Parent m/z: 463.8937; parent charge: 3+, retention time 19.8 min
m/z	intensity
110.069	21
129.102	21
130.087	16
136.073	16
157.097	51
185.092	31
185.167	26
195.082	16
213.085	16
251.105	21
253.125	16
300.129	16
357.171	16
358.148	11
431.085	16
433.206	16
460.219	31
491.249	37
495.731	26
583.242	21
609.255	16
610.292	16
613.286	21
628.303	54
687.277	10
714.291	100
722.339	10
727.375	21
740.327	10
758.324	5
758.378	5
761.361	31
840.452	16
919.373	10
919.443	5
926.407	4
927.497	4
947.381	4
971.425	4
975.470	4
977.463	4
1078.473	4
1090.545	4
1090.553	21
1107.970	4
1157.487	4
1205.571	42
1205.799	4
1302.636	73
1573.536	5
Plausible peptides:
#1 SPDYSLVHGESAK	secure
Formula: C60H92N16O22
Theoretical neutral mass: 1388.6572 Da
Intensity explained: 50%
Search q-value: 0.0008
Protein match: CO(2)-response secreted protease-like (LOC101501289, A0A1S2Y875)
Species: Cicer arietinum
Precursor neutral mass: 1388.659 Da
Residues the ladder does not order: G9-K13
Labelled peaks: 491.249 y5 | 628.303 y6 | 727.375 y7 | 840.452 y8 | 927.497 y9 | 1090.553 y10 | 1205.571 y11 | 1302.636 y12 | 185.092 b2 | 129.102 y1-18 | 130.087 y1-17 | 610.292 y6-18 | 613.286 b12-18(2+) | 157.097 a2 | 213.085 int. PD | 251.105 int. YS | 110.069 H immonium

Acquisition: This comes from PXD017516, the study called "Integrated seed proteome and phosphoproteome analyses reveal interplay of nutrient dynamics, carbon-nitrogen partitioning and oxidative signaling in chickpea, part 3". The origin of the sample is Cicer arietinum. Phenol extraction with methanolic ammonium acetate precipitation, TFE-based in-solution trypsin digestion, TiO2 phosphopeptide enrichment; LC-MS/MS on TripleTOF 6600. The proteins had been digested by trypsin. Mass spectrometer used: TripleTOF 6600.